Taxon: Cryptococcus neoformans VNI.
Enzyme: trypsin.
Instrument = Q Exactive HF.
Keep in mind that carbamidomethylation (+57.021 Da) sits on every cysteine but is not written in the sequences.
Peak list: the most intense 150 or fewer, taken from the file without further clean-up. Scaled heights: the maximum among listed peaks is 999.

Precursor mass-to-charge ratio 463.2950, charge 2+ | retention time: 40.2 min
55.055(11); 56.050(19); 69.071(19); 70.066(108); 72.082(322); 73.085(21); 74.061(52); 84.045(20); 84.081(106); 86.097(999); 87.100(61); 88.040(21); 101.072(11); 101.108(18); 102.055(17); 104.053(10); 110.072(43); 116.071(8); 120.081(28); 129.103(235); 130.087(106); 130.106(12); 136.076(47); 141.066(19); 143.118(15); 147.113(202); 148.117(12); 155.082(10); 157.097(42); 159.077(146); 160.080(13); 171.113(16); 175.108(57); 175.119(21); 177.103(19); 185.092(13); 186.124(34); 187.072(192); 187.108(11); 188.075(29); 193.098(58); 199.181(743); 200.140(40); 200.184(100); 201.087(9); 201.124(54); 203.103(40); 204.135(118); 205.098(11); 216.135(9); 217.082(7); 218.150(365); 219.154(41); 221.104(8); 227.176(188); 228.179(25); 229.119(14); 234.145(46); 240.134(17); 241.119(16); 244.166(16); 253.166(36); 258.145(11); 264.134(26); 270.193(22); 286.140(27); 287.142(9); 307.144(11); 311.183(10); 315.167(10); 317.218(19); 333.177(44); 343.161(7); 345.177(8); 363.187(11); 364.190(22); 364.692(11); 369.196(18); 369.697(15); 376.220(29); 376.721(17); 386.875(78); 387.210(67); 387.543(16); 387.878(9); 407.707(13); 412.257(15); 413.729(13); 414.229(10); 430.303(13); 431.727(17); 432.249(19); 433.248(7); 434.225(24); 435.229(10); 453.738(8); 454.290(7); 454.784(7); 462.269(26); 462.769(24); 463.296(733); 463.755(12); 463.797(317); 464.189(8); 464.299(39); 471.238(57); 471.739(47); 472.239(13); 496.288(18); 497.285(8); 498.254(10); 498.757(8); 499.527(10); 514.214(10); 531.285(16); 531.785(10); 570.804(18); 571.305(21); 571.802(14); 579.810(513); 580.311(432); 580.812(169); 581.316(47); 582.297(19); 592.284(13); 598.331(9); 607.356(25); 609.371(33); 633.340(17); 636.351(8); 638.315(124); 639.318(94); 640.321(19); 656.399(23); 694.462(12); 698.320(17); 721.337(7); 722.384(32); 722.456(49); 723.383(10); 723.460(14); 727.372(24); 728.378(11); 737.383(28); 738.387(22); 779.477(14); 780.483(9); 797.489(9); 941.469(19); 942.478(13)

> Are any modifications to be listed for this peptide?
Negative.

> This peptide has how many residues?
Length: 8 residues.

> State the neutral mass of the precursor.
924.575 Da, i.e. (m/z − 1.00728) × 2.

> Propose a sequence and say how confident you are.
{"LRPELLGK": "secure, 99%"}

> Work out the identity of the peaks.
147.113	y1
204.135	y2
317.218	y3
430.303	y4
656.399	y6
270.193	b2
496.288	b4
609.371	b5
722.456	b6
779.477	b7
129.103	y1-18
130.087	y1-17
186.124	y2-18
187.108	y2-17
253.166	b2-17
240.134	b4-17^2
694.462	a6
454.290	p-18^2
454.784	p-17^2
463.296	p^2
70.066	imm P
84.045	imm E-18
84.081	imm K-17
86.097	imm L/I
101.108	imm K
102.055	imm E
87.100	imm L/I+i
130.106	y1-18+i
148.117	y1+i
463.797	p^2+i
464.299	p^2+2i
723.460	b6+i
780.483	b7+i

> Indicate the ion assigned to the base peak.
What appears at m/z 86.097 is imm L/I, namely the immonium ion of leucine or isoleucine.

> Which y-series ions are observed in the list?
y1, y2, y3, y4 and y6.

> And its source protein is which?
Fructose-bisphosphate aldolase (CNAG_06770, J9VI18), residues 236 to 243.

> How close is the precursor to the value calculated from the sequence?
Calculated m/z: 463.2951; error: -0.2 ppm.